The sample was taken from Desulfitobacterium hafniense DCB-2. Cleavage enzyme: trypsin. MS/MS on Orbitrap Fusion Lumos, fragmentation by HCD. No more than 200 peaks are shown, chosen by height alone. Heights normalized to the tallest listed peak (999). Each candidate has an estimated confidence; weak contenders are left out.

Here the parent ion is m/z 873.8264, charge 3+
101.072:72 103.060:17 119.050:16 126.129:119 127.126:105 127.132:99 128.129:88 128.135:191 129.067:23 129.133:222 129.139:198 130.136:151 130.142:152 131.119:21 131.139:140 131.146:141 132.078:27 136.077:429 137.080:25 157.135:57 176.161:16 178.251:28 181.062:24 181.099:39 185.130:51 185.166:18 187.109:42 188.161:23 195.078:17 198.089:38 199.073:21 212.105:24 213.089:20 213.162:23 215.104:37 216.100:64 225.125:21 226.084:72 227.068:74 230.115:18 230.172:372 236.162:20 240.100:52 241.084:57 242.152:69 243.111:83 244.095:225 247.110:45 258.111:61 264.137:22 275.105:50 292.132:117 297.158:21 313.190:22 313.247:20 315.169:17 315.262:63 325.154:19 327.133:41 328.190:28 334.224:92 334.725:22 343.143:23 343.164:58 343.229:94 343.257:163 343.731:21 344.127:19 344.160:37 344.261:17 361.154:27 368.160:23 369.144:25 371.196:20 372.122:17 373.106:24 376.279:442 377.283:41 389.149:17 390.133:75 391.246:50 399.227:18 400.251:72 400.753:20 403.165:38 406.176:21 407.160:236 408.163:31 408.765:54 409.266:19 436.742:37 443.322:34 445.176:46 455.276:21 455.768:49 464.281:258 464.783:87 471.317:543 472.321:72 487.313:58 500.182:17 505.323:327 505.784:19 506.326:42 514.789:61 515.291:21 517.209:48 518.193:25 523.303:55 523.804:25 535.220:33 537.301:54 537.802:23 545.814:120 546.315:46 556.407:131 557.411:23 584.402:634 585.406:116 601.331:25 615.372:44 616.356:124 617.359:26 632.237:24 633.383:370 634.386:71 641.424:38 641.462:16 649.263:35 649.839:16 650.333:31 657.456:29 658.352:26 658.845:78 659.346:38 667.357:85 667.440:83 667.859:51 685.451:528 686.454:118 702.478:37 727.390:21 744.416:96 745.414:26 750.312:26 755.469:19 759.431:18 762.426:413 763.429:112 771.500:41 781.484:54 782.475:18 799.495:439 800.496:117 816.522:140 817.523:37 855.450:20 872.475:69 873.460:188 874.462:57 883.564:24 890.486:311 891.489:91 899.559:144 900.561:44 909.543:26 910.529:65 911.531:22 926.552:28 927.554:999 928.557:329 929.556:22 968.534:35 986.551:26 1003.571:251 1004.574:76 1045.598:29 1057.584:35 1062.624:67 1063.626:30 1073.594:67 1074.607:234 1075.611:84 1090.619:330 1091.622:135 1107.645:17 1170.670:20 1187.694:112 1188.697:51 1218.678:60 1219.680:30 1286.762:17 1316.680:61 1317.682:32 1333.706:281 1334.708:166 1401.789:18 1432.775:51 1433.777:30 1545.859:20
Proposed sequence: (tmt)-IQITNQYQDVLALQEQEK(tmt) 99%
Elemental formula: C110[13C]8H193N27[15N]2O37
Error: +9.6 ppm
Share of listed intensity explained: 79%
Source protein: Outer membrane efflux protein (Dhaf_4479, B8FWI2)
Residues the ladder does not order: none
Labelled peaks: 927.554 [b6+], 584.402 [b3+], 471.317 [b2+], 685.451 [b4+], 376.279 [y1+], 799.495 [b5+], 136.077 [Imm-Y], 762.426 [y4+], 230.172 [whole tag], 633.383 [y3+], 1090.619 [b7+], 928.557 [b6+ iso1], 505.323 [y2+], 890.486 [y5+], 1333.706 [b9+], 1003.571 [y6+], 407.160 [int YQD], 1074.607 [y7+], 244.095 [int QD], 129.133 [tag reporter], 129.139 [tag reporter], 128.135 [tag reporter], 1334.708 [b9+ iso1], 343.257 [b1+], 130.142 [tag reporter], 130.136 [tag reporter], 899.559 [a6+], 131.146 [tag reporter], 131.139 [tag reporter], 1091.622 [b7+ iso1], 556.407 [a3+], 616.356 [y3-NH3+], 126.129 [tag reporter], 686.454 [b4+ iso1], 292.132 [int QY], 800.496 [b5+ iso1], 585.406 [b3+ iso1], 1187.694 [y8+], 763.429 [y4+ iso1], 127.126 [tag reporter], 127.132 [tag reporter], 744.416 [y4-H2O+], 891.489 [y5+ iso1], 128.129 [tag reporter], 1075.611 [y7+ iso1], 243.111 [int NQ], 667.440 [b4-H2O+], 1004.574 [y6+ iso1], 101.072 [Imm-Q], 472.321 [b2+ iso1], 634.386 [y3+ iso1], 242.152 [int QI], 1073.594 [b7-NH3+], 1062.624 [a7+], 910.529 [b6-NH3+], 216.100 [int TN], 315.262 [a1+], 258.111 [int QE], 1316.680 [b9-NH3+], 1218.678 [b8+], 487.313 [y2-H2O+], 343.164 [int QDV], 157.135 [int LA-CO], 781.484 [b5-H2O+], 240.100 [int QE-H2O], 1188.697 [y8+ iso1], 185.130 [int LA], 1432.775 [b10+], 615.372 [y3-H2O+], 900.561 [a6+ iso1], 187.109 [int DV-CO], 506.326 [y2+ iso1], 377.283 [y1+ iso1], 771.500 [a5+], 198.089 [int TN-H2O], 344.160 [int TNQ], 215.104 [int DV], 436.742 [y5-H2O++], 1057.584 [y7-NH3+], 443.322 [a2+], 535.220 [int QYQD], 1317.682 [b9-NH3+ iso1], 408.163 [int YQD iso1], 1219.680 [b8+ iso1], 1433.777 [b10+ iso1], 1063.626 [a7+ iso1], 657.456 [a4+], 328.190 [int DVL], 909.543 [b6-H2O+], 617.359 [y3-NH3+ iso1], 745.414 [y4-H2O+ iso1], 986.551 [y6-NH3+], 137.080 [Imm-Y iso1], 557.411 [a3+ iso1], 213.162 [int VL], 313.190 [int ALQ], 264.137 [int QY-CO], 911.531 [b6-NH3+ iso1], 929.556 [b6+ iso2], 406.176 [int NQY], 1545.859 [b11+], 371.196 [int LQE], 1170.670 [y8-NH3+], 230.115 [int QE-CO], 1401.789 [y10+], 399.227 [int DVLA], 185.166 [int VL-CO], 782.475 [b5-NH3+], 1286.762 [y9+]